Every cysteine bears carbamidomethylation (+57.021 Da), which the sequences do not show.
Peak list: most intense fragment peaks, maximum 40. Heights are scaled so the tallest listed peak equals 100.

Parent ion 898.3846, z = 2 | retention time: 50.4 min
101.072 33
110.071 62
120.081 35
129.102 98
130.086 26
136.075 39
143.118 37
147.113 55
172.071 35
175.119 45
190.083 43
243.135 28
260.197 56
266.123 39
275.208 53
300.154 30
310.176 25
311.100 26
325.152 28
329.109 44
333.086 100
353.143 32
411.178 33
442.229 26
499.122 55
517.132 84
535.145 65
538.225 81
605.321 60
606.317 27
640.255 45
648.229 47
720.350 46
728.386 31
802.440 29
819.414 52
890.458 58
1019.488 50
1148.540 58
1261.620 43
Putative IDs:
1) (fo)-SGCSDLEEAVDSGADKK: high, 90%
Molecular formula: C70H114N20O33S
Backbone bonds with an ion: 10 of 16
Organism: Homo sapiens
Order not fixed by the main ion series: S1-C3, S4-D5, S12-D15
Peak labels: b3+ 333.09 | y1-H2O+ 129.10 | b5-H2O+ 517.13 | b5+ 535.15 | y6+ 605.32 | y9+ 890.46 | y11+ 1148.54 | y1+ 147.11 | y2+ 275.21 | y8+ 819.41 | y10+ 1019.49 | b6+ 648.23 | y7+ 720.35 | y12+ 1261.62 | internal-EAV 300.15 | internal-LE 243.14 | y1-NH3+ 130.09

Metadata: The material is from Homo sapiens. Sample details: strain: VCaP; material: prostate cancer cell line. enzyme=trypsin. The peptide ions were fragmented by HCD; the mass spectrometer was Q Exactive Plus.